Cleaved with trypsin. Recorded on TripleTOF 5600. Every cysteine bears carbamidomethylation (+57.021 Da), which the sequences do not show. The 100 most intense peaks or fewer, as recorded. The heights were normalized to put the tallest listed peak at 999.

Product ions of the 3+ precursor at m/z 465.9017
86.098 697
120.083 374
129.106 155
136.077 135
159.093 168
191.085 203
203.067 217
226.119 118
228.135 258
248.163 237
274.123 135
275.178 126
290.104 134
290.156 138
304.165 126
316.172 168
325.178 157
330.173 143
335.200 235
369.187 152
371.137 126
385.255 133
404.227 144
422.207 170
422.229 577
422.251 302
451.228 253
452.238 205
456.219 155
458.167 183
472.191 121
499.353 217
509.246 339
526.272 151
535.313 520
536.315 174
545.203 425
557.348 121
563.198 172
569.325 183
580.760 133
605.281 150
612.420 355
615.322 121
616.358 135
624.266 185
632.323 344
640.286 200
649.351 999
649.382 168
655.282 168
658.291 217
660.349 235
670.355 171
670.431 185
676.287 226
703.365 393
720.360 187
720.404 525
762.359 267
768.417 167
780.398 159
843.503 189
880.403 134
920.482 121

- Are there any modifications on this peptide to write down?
  The answer is no.

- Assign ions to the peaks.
  248.163,y2 +TK
335.200,y3 +S
422.229,y4 +S
535.313,y5 +L
649.351,y6 +N
325.178,y6^2
720.404,y7 +A
203.067,b2 +SD
290.104,b3 +S
563.198,b5 +WS
676.287,b6 +L
159.093,y3-H2O^2
632.323,y6-NH3
316.172,y6-H2O^2
703.365,y7-NH3
452.238,y9-NH3^2
458.167,b4-H2O
545.203,b5-H2O
658.291,b6-H2O
228.135,int NL
86.098,immonium L/I
536.315,y5 isotope

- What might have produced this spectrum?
  SDSWSLANLSSTK
P(correct): 90%

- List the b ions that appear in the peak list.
  b2, b3, b5 and b6.

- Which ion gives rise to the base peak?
  That peak, m/z 649.351, is y6: the last 6 residues (NLSSTK), charge 1+.

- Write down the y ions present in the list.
  y2, y3, y4, y5, y6 and y7.

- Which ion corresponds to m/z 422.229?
  m/z 422.229 = y4; the last 4 residues (SSTK), charge 1+.